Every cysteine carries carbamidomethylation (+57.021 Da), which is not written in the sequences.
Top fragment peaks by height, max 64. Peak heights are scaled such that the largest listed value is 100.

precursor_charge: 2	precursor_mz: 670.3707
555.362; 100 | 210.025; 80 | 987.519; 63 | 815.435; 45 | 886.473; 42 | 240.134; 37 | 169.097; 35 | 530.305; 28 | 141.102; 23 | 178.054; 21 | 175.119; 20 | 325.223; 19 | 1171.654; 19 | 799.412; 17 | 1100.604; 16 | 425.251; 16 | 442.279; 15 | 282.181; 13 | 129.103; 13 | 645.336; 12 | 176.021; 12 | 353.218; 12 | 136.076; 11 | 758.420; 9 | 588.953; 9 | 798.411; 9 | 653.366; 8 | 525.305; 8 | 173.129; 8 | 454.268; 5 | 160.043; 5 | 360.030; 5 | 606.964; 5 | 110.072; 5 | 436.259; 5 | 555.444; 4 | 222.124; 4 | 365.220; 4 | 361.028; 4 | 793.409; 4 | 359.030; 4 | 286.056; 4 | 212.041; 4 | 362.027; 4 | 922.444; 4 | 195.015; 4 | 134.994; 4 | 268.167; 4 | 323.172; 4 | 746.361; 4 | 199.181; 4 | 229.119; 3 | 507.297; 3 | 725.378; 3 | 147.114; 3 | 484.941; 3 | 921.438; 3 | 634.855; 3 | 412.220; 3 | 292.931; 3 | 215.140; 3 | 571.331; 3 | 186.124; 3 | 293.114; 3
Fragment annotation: 175.119 (y1+) | 530.305 (y5+) | 645.336 (y6+) | 758.420 (y7+) | 815.435 (y8+) | 886.473 (y9+) | 987.519 (y10+) | 1100.604 (y11+) | 1171.654 (y12+) | 634.855 (y13++) | 169.097 (b2+) | 240.134 (b3+) | 353.218 (b4+) | 454.268 (b5+) | 525.305 (b6+) | 798.411 (y8-NH3+) | 222.124 (b3-H2O+) | 436.259 (b5-H2O+) | 507.297 (b6-H2O+) | 141.102 (a2+) | 325.223 (a4+) | 215.140 (int LT) | 229.119 (int LD) | 282.181 (int PAL)
Possible identities:
1) APALTAGLDGAINR | very strong
Modifications: none
Elemental formula: C57H98N18O19
Share of listed intensity explained: 51%
Cleavages seen: 10 of 13
Protein: Lipoprotein (PA5502, Q9HT71)
Position in protein: 115-128
Precursor neutral mass: 1338.727 Da
Order not shown by the fragments: G10-N13

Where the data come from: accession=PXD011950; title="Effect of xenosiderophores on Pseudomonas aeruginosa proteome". This sample is of Pseudomonas aeruginosa PAO1 origin. Sample details: strain: PAO1; material: cell lysate; medium: iron-starvation medium. Peptides were produced with trypsin as the protease. MS used: Q Exactive.